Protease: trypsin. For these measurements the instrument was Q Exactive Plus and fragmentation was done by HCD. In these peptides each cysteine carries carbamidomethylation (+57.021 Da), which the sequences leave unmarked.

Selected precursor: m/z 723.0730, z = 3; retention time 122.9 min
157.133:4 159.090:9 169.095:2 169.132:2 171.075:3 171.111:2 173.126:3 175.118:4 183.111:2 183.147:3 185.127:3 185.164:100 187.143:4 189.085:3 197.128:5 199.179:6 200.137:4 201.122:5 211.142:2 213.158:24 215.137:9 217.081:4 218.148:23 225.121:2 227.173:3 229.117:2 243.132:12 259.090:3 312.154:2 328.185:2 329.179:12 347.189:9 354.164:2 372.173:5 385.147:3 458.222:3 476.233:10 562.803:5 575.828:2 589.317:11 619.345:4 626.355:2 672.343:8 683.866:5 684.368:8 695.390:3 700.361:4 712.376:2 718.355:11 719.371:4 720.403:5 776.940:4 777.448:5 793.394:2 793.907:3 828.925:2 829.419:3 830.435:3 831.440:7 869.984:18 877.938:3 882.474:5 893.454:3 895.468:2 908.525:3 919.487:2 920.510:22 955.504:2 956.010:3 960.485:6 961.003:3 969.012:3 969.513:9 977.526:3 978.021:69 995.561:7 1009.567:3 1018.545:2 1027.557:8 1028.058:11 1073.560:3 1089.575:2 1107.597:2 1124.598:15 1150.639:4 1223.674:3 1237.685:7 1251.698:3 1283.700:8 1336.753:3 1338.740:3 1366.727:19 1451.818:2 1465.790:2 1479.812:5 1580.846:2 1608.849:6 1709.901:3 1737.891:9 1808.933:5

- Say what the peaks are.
  218.148 y_2
347.189 y_3
476.233 y_4
589.317 y_5
718.355 y_6
831.440 y_7
960.485 y_8
1073.560 y_9
1283.700 y_11
720.403 y_12(2+)
776.940 y_13(2+)
869.984 y_14(2+)
920.510 y_15(2+)
978.021 y_16(2+)
1027.557 y_17(2+)
213.158 b_2
328.185 b_3
1336.753 b_11
200.137 y_2-H2O
201.122 y_2-NH3
329.179 y_3-H2O
458.222 y_4-H2O
969.012 y_16-H2O(2+)
969.513 y_16-NH3(2+)
1018.545 y_17-H2O(2+)
185.164 a_2
183.147 int. PL-CO
189.085 int. DT-CO
199.179 int. LL-CO
211.142 int. PL
215.137 int. LE-CO
217.081 int. DT
225.121 int. LE-H2O
227.173 int. LL
243.132 int. LE
259.090 int. EQ[+0.9840]
354.164 int. EIE-H2O
372.173 int. EIE
695.390 int. PLLEIE
159.090 imm. W
777.448 y_13(2+)+i
1028.058 y_17(2+)+i

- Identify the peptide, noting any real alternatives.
  LVDTWLRPLLEIEIEQ[+0.9840]AK
Assignment confidence: 99%

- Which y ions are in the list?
  y2, y3, y4, y5, y6, y7, y8, y9, y11, y12, y13, y14, y15, y16 and y17.

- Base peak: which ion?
  At m/z 185.164: a_2, corresponding to the first 2 residues (LV), charge 1+, minus CO.

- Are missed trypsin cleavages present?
  Missed sites: 0.